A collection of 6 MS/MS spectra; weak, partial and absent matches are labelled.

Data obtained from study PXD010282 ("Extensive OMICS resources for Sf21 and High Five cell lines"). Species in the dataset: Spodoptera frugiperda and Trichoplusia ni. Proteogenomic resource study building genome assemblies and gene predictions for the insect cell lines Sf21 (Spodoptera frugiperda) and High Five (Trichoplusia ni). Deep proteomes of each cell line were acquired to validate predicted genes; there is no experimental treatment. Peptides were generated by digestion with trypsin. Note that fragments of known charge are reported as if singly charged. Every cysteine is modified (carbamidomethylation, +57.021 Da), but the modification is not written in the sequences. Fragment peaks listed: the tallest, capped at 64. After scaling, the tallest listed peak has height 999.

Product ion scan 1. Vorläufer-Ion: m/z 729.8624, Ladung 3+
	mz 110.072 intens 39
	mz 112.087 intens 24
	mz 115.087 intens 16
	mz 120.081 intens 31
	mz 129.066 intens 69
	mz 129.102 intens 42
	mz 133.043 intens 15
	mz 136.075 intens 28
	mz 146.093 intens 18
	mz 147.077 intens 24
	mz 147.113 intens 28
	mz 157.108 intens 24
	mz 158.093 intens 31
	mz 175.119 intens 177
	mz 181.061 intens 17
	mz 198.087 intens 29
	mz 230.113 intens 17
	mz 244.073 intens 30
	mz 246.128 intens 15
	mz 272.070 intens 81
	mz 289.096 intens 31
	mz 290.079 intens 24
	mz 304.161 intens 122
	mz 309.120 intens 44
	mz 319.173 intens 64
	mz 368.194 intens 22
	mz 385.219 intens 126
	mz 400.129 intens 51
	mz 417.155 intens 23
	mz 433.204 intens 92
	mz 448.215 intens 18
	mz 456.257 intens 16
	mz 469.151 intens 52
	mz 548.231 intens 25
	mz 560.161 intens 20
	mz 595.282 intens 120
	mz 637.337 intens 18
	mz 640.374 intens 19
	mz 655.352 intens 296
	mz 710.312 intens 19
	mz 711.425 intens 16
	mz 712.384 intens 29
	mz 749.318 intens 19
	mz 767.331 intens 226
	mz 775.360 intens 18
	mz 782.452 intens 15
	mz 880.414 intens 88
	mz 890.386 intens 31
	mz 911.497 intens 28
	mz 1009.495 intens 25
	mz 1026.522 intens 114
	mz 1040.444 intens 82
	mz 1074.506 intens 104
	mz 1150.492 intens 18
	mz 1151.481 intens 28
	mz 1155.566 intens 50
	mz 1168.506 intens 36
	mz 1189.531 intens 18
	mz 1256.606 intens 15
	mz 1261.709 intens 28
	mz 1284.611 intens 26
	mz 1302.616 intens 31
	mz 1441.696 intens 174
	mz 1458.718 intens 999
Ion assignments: no ion series assigned
Sequence: unassigned

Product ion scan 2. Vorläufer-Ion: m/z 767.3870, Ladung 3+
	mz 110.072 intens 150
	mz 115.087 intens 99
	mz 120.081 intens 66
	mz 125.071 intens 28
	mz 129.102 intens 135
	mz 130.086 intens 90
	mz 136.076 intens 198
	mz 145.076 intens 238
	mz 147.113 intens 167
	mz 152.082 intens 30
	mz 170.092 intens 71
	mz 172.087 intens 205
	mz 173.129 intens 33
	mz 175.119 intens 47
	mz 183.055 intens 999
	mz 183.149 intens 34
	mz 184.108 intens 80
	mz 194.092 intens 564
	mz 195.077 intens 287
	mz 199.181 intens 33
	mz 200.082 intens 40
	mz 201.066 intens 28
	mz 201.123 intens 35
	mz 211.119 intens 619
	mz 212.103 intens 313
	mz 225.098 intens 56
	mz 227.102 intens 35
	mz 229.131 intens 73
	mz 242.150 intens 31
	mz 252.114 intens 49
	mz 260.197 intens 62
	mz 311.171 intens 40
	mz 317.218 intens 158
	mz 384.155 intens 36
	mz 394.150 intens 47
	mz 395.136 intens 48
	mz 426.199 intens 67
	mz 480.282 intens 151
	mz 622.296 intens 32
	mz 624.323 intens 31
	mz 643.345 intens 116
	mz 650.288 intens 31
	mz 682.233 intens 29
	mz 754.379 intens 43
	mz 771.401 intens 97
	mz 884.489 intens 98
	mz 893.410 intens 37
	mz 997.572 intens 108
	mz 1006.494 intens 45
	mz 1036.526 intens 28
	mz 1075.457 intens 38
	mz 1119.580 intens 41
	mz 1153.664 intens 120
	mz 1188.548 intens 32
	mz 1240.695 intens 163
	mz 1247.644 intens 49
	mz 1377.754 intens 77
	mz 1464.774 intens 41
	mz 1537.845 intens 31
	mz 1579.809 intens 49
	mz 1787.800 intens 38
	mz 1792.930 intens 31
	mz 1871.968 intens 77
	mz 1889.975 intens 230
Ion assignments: no ion series assigned
Sequence: no peptide assigned

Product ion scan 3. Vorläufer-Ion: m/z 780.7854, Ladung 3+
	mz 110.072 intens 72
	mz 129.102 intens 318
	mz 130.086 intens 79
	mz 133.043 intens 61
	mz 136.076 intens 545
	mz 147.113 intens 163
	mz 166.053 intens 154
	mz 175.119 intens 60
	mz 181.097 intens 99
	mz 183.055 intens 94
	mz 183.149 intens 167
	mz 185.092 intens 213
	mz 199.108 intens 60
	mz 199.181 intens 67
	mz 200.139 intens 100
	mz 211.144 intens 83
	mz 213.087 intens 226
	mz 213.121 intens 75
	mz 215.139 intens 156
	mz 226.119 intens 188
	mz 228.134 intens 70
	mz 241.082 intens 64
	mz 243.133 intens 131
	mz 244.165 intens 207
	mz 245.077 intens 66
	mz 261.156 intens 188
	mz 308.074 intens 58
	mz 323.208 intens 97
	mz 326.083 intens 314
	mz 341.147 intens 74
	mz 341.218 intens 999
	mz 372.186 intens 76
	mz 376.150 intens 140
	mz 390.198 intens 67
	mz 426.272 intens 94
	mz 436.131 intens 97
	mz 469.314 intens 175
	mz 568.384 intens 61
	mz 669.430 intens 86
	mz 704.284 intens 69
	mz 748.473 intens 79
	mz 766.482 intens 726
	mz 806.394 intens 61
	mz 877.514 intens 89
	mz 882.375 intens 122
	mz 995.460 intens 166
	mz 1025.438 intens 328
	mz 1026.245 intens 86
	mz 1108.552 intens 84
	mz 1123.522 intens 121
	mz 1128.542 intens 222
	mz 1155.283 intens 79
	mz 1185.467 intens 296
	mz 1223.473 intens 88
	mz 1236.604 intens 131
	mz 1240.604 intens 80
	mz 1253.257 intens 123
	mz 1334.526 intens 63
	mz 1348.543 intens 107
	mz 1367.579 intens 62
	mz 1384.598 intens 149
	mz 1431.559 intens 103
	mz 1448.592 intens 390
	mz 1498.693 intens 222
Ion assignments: no ion series assigned
Sequence: not identified

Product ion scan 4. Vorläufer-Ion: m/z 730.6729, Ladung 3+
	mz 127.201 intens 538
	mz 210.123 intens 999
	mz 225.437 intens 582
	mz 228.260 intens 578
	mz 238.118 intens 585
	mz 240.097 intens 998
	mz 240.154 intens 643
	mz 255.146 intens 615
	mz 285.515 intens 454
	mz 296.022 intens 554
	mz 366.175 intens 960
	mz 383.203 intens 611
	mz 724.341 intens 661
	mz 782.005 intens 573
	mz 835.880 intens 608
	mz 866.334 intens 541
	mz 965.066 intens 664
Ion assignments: no ion series assigned
Sequence: no reliable match

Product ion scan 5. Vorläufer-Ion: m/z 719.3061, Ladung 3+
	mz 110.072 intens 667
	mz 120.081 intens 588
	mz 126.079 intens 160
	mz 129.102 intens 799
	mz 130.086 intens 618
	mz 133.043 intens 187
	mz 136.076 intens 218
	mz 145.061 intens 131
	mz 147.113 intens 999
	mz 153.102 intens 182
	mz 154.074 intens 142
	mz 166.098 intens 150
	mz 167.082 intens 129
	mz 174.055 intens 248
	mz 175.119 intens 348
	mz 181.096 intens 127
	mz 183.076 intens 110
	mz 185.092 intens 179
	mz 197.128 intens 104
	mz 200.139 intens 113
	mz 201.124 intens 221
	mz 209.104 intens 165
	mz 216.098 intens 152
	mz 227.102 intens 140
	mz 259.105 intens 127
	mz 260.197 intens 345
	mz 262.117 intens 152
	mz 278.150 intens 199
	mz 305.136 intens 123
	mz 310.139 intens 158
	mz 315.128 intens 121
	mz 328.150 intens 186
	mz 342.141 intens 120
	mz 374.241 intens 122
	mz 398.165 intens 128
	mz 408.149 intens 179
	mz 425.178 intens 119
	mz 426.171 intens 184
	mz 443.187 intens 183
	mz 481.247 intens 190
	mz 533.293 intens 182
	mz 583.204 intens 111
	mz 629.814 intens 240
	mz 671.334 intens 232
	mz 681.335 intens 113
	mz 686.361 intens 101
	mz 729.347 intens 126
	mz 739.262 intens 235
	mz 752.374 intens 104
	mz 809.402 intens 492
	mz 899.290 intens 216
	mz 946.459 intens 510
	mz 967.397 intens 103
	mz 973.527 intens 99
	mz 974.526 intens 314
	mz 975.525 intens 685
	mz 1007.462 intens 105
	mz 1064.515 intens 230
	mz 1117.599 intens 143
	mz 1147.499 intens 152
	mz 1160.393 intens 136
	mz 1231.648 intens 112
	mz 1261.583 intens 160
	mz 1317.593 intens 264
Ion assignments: no ion series assigned
Sequence: not identified

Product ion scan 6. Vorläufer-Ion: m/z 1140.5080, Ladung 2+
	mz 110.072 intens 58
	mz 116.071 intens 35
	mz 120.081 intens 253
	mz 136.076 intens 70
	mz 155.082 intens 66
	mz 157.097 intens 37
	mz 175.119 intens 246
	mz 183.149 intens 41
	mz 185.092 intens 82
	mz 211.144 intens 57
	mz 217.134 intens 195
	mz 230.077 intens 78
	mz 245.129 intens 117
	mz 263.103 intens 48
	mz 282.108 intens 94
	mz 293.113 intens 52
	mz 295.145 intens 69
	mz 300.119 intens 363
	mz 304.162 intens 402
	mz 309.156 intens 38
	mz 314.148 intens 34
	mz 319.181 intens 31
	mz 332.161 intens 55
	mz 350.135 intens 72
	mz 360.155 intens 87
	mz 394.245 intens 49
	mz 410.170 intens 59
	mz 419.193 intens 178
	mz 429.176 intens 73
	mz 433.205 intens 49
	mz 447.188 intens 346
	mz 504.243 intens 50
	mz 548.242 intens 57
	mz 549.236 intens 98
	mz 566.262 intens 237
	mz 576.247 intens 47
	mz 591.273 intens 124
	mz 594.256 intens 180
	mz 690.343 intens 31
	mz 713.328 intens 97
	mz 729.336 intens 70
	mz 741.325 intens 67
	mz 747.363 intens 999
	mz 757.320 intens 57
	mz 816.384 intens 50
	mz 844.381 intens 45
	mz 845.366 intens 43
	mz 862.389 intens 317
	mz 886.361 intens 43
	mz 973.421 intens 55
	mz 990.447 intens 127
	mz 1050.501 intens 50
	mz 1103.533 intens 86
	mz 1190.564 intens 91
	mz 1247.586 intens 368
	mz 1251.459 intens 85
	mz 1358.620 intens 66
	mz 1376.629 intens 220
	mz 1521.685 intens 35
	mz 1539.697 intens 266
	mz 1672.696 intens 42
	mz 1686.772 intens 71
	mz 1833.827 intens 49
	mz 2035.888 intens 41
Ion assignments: y1 +R = 175.119, y2 +E = 304.162, y3 +E = 433.205, y4 +A = 504.243, y5 +S = 591.273, y6 +V = 690.343, y7 +G = 747.363, b2 +FP = 245.129, b3 +S = 332.161, b4 +D = 447.188, b5 +F = 594.256, b6 +F = 741.325, y8-NH3 = 844.381, y13-NH3 = 1358.620, y14-NH3 = 1521.685, b3-H2O = 314.148, b4-H2O = 429.176, b5-H2O = 576.247, a2 = 217.134, a4 = 419.193, a5 = 566.262, a6 = 713.328, internal GV = 157.097, internal PS = 185.092, internal DF = 263.103, internal PSD-H2O = 282.108, internal YE = 293.113, internal FF = 295.145, internal PSD = 300.119, internal SDF = 350.135, internal DFF = 410.170, internal PSDFFY = 757.320, imm. F = 120.081, imm. Y = 136.076
Sequence: FPSDFFYEGSLQNGVSAEER with an M+1 precursor (confidence 0.90)
Modified residues: none
Bonds covered: 12 of 19
Residues the ladder does not order: F1-P2, Y7-N13